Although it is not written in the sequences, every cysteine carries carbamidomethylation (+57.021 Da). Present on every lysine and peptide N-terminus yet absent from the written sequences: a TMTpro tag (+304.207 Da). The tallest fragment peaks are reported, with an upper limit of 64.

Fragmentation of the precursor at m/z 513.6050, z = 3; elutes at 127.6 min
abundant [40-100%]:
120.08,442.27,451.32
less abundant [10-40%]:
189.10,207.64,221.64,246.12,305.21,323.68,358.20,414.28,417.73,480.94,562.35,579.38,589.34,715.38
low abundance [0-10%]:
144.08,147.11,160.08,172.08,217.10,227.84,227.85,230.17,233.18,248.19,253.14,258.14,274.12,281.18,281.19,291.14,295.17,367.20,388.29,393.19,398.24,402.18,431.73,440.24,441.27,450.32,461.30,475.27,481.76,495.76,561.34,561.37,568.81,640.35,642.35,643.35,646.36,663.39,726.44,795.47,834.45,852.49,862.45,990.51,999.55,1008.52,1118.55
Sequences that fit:
#1 HFGS[Phospho]FQK: near certain, 99%
Modifications: phosphorylation on S4
Formula: C56[13C]14H106N13[15N]4O19P
Calculated mass: 1537.7940 Da
Protein match: Scavenger receptor class F member 1 (SCARF1, Q14162)
Protein positions: 711-717
Taxon: Homo sapiens
Order not fixed by the main ion series: none
Fragment assignments:
immonium F 120.08
b1++ 221.64
b2++ 295.17
cleaved tag 305.21
b3++ 323.68
b4-H3PO4++ 358.20
y4-H3PO4++ 398.24
a1+ 414.28
b5-H3PO4++ 431.73
b1+ 442.27
y1+ 451.32
prec-H3PO4+++ 480.94
b6-H3PO4++ 495.76
a2+ 561.34
y2-NH3+ 562.35
y2+ 579.38
b2+ 589.34
b3+ 646.36
b4-H3PO4+ 715.38
y3+ 726.44
y4-H3PO4+ 795.47
y5-H3PO4+ 852.49
b5-H3PO4+ 862.45
b6-H3PO4+ 990.51
y6-H3PO4+ 999.55

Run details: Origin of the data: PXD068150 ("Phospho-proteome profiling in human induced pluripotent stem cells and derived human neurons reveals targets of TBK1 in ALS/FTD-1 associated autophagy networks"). Sample source (organism): Homo sapiens. Experimental condition: method: TMTpro 18-plex, Orbitrap HCD MS2. The peptides come from proteins digested with trypsin. Peptides were fragmented with HCD.